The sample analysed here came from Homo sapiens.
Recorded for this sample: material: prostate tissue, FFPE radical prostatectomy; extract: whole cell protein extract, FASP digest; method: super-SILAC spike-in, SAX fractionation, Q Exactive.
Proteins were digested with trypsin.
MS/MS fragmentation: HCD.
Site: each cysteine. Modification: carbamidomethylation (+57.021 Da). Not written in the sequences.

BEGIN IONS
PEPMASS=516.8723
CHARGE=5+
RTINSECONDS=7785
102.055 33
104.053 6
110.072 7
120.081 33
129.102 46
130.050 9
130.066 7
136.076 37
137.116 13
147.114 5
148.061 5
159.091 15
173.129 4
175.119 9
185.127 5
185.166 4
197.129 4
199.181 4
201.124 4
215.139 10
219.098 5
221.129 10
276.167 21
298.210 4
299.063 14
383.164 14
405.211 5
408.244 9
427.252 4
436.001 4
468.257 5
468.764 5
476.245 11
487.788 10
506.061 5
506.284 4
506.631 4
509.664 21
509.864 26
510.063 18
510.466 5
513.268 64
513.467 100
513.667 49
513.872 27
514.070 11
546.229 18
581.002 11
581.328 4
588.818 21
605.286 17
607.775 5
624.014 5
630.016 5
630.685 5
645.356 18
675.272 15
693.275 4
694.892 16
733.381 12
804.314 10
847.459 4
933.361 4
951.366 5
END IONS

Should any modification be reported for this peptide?
Nope.

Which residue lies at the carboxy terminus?
R (arginine).

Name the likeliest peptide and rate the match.
EDRYEEEIKVLSDKLKEAETR (confidence 99%)

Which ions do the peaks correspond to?
175.119 y1; 276.167 y2; 405.211 y3; 476.245 y4; 605.286 y5; 733.381 y6; 487.788 y8^2; 588.818 y10^2; 645.356 y11^2; 694.892 y12^2; 630.016 y16^3; 693.275 b5; 951.366 b7; 383.164 b3-H2O; 546.229 b4-H2O; 675.272 b5-H2O; 804.314 b6-H2O; 933.361 b7-H2O; 102.055 a1; 513.268 precursor-H2O^5; 513.467 precursor-NH3^5; 173.129 int. LS-CO; 201.124 int. LS; 136.076 imm. Y; 513.667 precursor-NH3^5 iso1; 513.872 precursor-NH3^5 iso2; 514.070 precursor-NH3^5 iso3

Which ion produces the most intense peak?
The ion precursor-NH3^5 gives the peak at m/z 513.467; it corresponds to the whole peptide after loss of ammonia.